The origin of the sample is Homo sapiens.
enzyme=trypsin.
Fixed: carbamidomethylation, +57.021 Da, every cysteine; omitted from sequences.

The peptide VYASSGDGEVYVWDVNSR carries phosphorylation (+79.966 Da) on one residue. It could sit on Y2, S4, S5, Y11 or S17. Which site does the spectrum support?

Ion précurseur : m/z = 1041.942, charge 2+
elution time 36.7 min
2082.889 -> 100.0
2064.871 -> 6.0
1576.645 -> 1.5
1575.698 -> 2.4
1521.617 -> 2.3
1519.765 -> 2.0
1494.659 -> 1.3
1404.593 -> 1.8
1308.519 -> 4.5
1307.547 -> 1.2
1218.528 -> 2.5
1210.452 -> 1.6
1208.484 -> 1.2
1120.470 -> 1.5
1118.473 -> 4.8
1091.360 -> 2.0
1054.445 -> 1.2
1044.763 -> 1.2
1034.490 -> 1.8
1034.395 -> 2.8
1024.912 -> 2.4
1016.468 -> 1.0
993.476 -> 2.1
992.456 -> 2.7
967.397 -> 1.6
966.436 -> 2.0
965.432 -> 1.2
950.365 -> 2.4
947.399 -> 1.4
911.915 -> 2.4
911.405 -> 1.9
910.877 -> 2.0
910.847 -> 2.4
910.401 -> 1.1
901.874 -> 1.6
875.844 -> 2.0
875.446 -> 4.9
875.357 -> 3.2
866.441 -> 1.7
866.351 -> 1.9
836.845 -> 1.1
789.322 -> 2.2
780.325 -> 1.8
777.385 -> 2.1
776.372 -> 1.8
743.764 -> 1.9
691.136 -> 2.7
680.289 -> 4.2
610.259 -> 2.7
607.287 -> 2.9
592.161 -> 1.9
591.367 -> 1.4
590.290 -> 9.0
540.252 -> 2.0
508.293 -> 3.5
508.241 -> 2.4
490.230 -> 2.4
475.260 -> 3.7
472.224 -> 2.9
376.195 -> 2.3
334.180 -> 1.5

The location is Y11: VYASSGDGEVY[+79.9663]VWDVNSR. The modification must be on Y11, not on S5, to fit b5 at 508.241, b7 at 680.289 and y8 at 1118.473. Y11 fits y4 at 475.260, y5 at 590.290 and y7 at 875.446; the alternative, S17, fails to. On the basis of b5 at 508.241, b7 at 680.289 and y8 at 1118.473, the site that fits is Y11, not S4.

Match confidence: secure
Marked peaks: b3 (334.180), y3 (376.195), y4 (475.260), b5-18 (490.230), b5 (508.241), y5 (590.290), b7 (680.289), y6 (776.372), b9 (866.351), y15^2+ (875.357), y7 (875.446), y16-18^2+ (901.874), y16^2+ (910.877), b10-18 (947.399), b10 (965.432), y8 (1118.473), prec (2082.889)